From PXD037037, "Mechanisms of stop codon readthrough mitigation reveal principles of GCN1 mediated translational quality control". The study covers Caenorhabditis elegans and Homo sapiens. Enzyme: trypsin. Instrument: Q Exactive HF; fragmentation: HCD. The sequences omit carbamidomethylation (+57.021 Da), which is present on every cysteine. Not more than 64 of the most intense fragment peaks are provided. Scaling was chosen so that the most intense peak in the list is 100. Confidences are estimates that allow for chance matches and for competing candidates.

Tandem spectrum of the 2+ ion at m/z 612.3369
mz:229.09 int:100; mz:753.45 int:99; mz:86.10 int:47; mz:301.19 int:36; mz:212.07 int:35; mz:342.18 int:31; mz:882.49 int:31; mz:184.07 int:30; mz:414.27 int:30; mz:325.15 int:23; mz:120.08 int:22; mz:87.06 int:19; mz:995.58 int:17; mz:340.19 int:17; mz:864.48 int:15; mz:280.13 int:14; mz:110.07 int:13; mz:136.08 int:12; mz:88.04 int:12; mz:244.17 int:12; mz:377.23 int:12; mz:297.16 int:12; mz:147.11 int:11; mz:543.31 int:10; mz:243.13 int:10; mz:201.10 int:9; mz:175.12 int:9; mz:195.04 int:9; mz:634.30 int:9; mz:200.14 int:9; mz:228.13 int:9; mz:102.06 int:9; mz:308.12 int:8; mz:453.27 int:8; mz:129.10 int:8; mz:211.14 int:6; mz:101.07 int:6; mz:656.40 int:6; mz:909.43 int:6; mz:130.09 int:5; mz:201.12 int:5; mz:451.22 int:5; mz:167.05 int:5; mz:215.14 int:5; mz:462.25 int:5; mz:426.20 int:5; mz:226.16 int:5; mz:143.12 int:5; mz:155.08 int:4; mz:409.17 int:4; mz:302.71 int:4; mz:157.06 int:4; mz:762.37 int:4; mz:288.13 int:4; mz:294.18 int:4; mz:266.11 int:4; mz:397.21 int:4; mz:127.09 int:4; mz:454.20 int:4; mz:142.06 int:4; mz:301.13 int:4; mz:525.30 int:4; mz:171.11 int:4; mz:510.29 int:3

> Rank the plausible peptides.
NNLEPLELGPK
Probability: 99%

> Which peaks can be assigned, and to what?
86.10 imm L/I, 87.06 a(1), 102.06 imm E, 127.09 int GP-CO, 129.10 y(1)-H2O, 130.09 y(1)-NH3, 143.12 int LG-CO, 147.11 y(1), 155.08 int GP, 171.11 int LG, 200.14 int NL-CO, 201.10 a(2), 211.14 int PL, 212.07 b(2)-NH3, 215.14 int LE-CO, 226.16 y(2)-H2O, 228.13 int NL, 229.09 b(2), 243.13 int LE, 244.17 y(2), 301.19 y(3), 325.15 b(3)-NH3, 340.19 int LEP, 342.18 b(3), 377.23 y(7) 2+, 397.21 int ELGP, 414.27 y(4), 453.27 int LEPL, 454.20 b(4)-NH3, 510.29 int PLELG, 525.30 y(5)-H2O, 543.31 y(5), 656.40 y(6), 753.45 y(7), 864.48 y(8)-H2O, 882.49 y(8), 995.58 y(9)

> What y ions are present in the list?
y1, y2, y3, y4, y5, y6, y7, y8 and y9.